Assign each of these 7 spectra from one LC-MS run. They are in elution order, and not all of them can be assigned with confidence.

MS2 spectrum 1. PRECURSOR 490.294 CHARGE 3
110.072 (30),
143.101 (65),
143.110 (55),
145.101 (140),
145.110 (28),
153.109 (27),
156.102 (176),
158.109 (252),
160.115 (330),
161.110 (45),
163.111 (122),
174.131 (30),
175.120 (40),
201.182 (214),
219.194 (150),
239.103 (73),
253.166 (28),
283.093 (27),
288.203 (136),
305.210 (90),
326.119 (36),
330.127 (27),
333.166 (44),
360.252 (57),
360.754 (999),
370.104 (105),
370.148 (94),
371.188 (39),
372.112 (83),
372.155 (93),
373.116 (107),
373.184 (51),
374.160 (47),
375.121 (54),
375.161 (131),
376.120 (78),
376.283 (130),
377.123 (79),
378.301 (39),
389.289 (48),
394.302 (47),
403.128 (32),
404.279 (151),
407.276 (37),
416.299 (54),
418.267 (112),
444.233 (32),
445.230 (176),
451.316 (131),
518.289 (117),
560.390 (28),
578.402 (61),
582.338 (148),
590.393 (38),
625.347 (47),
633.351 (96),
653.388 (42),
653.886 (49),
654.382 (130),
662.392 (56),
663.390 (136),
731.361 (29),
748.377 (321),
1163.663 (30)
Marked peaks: 305.210 [cleaved tag], 360.754 [y(3)²⁺], 376.283 [a(1)], 404.279 [b(1)], 418.267 [y(4)²⁺], 451.316 [y(1)], 590.393 [y(2)-NH3], 633.351 [b(3)], 748.377 [b(4)]
Best candidate: (itraq8)-VNDDLRK(itraq8) picked at isotope +1 (prob. 0.90)
PTMs: an iTRAQ 8-plex tag on the N-terminus and an iTRAQ 8-plex tag on K7

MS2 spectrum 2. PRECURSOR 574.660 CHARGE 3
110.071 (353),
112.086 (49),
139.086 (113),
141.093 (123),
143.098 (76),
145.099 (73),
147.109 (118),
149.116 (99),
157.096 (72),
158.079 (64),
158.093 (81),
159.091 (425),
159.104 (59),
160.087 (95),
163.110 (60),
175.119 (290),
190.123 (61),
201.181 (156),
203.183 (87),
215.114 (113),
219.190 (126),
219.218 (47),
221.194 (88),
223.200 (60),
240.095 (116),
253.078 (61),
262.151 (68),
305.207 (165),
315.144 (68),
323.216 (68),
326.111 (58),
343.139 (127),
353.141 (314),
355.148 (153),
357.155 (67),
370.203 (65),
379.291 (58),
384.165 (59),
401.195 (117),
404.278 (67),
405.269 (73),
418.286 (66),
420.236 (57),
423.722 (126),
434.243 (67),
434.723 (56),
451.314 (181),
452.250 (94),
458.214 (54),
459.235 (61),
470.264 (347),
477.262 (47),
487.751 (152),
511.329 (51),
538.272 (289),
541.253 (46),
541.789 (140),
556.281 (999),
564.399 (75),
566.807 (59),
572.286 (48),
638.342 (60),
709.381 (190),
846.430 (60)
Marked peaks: nothing assigned
Best candidate: unidentified

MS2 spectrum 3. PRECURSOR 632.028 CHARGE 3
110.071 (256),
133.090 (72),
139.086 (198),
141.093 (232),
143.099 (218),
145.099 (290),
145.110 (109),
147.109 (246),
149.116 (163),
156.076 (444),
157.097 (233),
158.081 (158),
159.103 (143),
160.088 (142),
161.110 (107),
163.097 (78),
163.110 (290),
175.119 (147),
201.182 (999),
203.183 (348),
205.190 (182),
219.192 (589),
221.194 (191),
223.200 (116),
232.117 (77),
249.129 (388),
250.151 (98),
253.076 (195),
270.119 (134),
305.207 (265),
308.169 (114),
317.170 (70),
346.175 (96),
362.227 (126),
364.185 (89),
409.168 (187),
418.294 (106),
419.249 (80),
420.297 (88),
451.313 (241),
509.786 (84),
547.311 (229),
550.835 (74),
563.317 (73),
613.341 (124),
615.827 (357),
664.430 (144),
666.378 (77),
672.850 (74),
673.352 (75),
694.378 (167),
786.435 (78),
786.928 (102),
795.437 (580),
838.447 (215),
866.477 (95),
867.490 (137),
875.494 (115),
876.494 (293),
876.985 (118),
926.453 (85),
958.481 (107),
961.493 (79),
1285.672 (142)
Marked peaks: 362.227 [b(1)], 419.249 [b(2)], 451.313 [y(1)], 509.786 [b(7)²⁺], 547.311 [b(3)], 615.827 [b(9)²⁺], 664.430 [y(3)], 666.378 [a(4)], 672.850 [b(10)²⁺], 673.352 [b(10)²⁺ M+1], 694.378 [b(4)], 876.494 [y(5)]
Best candidate: (itraq8)-GGQFPARPDNVK(itraq8) (prob. 0.99)
PTMs: an iTRAQ 8-plex tag on the N-terminus and an iTRAQ 8-plex tag on K12

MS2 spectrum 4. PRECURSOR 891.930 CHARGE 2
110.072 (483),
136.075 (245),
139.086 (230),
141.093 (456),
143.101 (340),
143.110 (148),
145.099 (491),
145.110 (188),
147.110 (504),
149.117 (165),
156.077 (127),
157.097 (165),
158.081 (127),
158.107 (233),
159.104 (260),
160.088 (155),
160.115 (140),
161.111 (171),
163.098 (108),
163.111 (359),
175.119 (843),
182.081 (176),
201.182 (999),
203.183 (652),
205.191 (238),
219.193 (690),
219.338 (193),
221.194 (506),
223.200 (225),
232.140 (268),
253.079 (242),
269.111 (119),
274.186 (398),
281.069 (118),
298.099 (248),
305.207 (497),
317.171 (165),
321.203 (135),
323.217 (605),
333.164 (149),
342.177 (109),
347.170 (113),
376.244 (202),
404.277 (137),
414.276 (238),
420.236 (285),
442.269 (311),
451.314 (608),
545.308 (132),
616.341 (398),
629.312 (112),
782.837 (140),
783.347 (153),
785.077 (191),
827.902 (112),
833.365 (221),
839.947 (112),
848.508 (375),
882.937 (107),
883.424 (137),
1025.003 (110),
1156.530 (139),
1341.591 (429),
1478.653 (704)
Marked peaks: 110.072 [imm H], 136.075 [imm Y], 175.119 [y(1)], 274.186 [y(2)], 414.276 [a(1)], 442.269 [b(1)], 545.308 [y(5)], 882.937 [parent-H2O²⁺], 883.424 [parent-NH3²⁺], 1156.530 [y(10)], 1341.591 [y(12)]
Best candidate: (itraq8)-HGQGMMYEAAEVR (prob. 0.80); alternatively anything else (prob. 0.20)

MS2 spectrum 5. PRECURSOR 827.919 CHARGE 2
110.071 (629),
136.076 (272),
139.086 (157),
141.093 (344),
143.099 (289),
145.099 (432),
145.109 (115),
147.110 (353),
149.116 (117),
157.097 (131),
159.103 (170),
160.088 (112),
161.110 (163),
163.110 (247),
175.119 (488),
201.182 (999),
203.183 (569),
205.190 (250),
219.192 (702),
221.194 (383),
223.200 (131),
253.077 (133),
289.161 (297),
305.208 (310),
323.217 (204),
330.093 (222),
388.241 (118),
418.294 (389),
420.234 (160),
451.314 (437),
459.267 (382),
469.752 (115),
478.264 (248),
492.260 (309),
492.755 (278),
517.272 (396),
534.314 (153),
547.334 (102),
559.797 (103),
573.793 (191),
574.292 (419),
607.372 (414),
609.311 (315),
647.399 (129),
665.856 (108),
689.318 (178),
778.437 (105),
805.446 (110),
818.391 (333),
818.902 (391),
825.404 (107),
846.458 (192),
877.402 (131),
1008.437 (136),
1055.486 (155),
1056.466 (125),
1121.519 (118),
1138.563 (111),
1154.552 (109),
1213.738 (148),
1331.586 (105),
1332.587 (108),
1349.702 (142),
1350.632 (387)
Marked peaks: 175.119 [y(1)], 289.161 [y(2)], 517.272 [y(4)], 534.314 [b(2)], 647.399 [b(3)], 778.437 [b(4)], 818.902 [parent-H2O²⁺], 877.402 [y(8)], 1008.437 [y(9)], 1121.519 [y(10)], 1138.563 [b(8)]
Best candidate: (itraq8)-TQLMSSADVENR (prob. 0.99)
PTMs: an iTRAQ 8-plex tag on the N-terminus

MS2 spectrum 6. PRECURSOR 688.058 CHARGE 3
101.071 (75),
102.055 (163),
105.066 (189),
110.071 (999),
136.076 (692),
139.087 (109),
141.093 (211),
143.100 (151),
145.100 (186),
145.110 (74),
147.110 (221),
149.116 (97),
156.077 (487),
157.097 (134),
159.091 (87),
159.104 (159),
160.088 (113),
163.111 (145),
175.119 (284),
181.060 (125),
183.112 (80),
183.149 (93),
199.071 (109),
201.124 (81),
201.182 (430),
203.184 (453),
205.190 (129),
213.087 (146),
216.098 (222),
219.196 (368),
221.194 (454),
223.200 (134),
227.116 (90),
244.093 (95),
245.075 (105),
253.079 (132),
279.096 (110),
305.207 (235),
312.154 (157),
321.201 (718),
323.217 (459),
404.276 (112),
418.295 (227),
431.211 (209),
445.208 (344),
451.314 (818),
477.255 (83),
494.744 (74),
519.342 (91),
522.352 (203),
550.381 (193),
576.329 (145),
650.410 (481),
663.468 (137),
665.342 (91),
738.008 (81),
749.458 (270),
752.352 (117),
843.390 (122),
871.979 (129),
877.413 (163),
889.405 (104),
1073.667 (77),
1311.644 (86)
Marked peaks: 110.071 [imm H], 312.154 [int. VPD], 445.208 [b(5)²⁺], 451.314 [y(1)], 494.744 [b(6)²⁺], 550.381 [y(2)], 663.468 [y(3)], 752.352 [b(4)], 889.405 [b(5)], 1073.667 [y(7)]
Best candidate: (itraq8)-M(ox)NADHVPDVVLVK(itraq8) picked at isotope +1 (prob. 0.99)
PTMs: an iTRAQ 8-plex tag on the N-terminus, oxidation on M1 and an iTRAQ 8-plex tag on K13

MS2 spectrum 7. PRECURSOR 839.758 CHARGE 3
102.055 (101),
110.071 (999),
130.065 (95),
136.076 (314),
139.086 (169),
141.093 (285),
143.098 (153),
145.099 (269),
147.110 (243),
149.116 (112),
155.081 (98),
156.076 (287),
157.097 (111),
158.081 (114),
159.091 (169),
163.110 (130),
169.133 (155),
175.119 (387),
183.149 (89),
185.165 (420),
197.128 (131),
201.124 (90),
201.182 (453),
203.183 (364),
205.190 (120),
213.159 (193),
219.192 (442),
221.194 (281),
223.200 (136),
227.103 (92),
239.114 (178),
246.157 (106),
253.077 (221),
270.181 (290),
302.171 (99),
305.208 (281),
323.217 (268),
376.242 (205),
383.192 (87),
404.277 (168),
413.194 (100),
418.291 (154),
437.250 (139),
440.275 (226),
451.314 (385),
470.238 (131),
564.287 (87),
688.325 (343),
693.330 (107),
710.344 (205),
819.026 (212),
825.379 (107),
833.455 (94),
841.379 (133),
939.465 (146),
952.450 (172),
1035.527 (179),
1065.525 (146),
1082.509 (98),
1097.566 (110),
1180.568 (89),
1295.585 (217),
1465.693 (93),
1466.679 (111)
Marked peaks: 102.055 [imm E], 110.071 [imm H], 175.119 [y(1)], 246.157 [y(2)], 413.194 [y(7)²⁺], 564.287 [b(3)], 688.325 [y(6)], 693.330 [b(4)], 825.379 [y(7)], 939.465 [b(6)], 1035.527 [y(9)], 1465.693 [b(12)-NH3]
Best candidate: (itraq8)-GSDEFVASLANSPIHPSEEAR (prob. 0.80); alternatively anything else (prob. 0.20)

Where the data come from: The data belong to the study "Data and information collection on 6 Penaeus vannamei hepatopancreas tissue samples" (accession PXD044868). The sample analysed here came from Penaeus vannamei. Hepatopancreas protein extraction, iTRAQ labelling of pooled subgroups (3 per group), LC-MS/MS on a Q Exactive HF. The sample: material: hepatopancreas; treatment: white spot syndrome virus infection; time: 12 h post infection. Proteolysis: trypsin. Spectra were acquired on Q Exactive HF.